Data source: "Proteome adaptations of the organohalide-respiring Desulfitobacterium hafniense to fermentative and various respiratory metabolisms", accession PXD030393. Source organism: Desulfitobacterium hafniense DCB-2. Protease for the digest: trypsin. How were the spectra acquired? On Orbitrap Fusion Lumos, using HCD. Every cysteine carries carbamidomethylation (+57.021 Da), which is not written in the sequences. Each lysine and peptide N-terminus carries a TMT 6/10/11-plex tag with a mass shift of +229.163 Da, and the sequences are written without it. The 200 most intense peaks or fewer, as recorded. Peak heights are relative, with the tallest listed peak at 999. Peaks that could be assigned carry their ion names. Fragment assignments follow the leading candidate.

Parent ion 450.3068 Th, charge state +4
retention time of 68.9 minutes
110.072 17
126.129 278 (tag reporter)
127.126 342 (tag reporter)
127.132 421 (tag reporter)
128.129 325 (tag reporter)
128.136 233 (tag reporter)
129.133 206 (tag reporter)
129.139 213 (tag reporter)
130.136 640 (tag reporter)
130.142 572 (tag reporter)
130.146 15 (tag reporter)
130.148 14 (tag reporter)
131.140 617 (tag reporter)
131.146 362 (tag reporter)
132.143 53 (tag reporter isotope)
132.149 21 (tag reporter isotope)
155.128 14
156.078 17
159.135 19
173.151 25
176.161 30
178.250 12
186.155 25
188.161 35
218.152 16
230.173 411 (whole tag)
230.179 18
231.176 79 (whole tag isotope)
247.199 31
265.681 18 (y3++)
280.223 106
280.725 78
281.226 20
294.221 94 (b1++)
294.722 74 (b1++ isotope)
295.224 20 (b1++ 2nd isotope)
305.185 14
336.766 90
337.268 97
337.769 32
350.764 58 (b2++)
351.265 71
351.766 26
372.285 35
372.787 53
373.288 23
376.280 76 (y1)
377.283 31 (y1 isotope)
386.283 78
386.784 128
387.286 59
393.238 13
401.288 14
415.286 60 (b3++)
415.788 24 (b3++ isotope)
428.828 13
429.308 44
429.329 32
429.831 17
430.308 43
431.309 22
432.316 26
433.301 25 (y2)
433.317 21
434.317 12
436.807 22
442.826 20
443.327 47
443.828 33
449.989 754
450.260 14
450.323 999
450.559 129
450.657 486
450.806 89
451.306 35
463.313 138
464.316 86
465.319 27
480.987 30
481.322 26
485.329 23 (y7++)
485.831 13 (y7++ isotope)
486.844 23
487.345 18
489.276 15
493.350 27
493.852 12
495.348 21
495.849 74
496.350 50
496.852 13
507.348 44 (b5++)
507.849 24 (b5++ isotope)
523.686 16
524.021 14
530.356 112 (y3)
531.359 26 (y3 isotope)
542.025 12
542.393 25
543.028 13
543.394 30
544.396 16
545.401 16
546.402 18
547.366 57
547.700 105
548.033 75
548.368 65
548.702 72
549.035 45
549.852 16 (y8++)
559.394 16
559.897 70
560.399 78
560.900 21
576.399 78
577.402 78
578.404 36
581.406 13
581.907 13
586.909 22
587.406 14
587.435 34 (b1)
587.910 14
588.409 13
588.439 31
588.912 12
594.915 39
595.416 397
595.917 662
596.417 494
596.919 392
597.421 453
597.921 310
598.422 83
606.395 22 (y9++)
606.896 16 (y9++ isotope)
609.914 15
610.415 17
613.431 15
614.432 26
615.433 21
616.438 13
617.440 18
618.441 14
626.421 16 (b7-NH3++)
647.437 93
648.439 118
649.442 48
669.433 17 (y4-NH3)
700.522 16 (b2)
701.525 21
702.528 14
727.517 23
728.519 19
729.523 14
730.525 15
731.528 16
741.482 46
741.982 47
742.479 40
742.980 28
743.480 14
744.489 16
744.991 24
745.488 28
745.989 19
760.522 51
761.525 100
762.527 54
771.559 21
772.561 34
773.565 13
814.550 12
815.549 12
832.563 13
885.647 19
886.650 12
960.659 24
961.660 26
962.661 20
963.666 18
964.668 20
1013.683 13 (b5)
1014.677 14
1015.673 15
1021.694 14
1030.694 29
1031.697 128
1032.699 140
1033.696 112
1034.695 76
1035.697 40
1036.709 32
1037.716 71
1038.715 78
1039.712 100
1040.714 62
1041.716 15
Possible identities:
1. KIEAIVRPGK, probability 0.90
Modified residues: only the fixed ones
Elemental formula: C74[13C]12H151N18[15N]3O19
Theoretical neutral mass: 1797.1809 Da
Error: +9.6 ppm
Matched intensity: 35%
Backbone bonds with an ion: 7 of 9
Organism: Desulfitobacterium hafniense
Neutral mass: 1797.198 Da
Order not fixed by the main ion series: A4-I5, V6-R7